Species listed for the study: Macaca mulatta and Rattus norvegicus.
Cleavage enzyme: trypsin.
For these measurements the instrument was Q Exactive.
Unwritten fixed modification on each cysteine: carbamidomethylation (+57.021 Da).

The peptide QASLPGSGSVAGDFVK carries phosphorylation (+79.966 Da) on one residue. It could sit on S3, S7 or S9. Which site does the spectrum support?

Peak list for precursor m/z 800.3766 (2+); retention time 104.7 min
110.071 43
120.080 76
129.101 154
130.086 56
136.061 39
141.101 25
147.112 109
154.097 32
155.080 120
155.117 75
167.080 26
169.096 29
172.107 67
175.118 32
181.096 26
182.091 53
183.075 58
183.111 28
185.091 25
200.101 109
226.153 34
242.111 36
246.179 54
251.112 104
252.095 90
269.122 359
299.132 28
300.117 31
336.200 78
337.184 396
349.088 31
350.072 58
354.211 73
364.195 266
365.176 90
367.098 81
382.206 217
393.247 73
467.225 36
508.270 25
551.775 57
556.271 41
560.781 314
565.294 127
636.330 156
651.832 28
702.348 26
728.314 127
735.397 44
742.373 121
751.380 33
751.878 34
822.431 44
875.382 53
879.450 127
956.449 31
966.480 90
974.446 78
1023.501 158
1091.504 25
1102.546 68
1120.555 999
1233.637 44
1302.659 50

y(12)²⁺ at 560.781, y(11) at 1023.501 and y(12) at 1120.555: consistent with S3, not with S7. The assignment to S3 agrees with y(12)²⁺ at 560.781, y(11) at 1023.501 and y(12) at 1120.555, while the assignment to S9 does not. Site: S3. Peptide: QAS[+79.9663]LPGSGSVAGDFVK.

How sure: confident
Identified fragments:
1120.56  y(12)
269.12  b(3)-H3PO4
560.78  y(12)²⁺
382.21  b(4)-H3PO4
1023.50  y(11)
636.33  y(6)
129.10  y(1)-H2O
565.29  y(5)
879.45  y(9)
155.08  internal PG
200.10  b(2)
147.11  y(1)
966.48  y(10)
367.10  b(3)
120.08  imm. F
393.25  y(3)
1102.55  y(12)-H2O
172.11  a(2)
183.08  b(2)-NH3
350.07  b(3)-NH3
551.78  y(12)-H2O²⁺
130.09  y(1)-NH3
246.18  y(2)
182.09  b(2)-H2O
1302.66  y(14)-H3PO4
1233.64  y(13)
822.43  y(8)
735.40  y(7)
242.11  internal PGS
751.88  p-H3PO4²⁺ 13C
751.38  p-H3PO4²⁺
349.09  b(3)-H2O
299.13  internal PGSG
651.83  y(14)-H3PO4²⁺
508.27  y(4)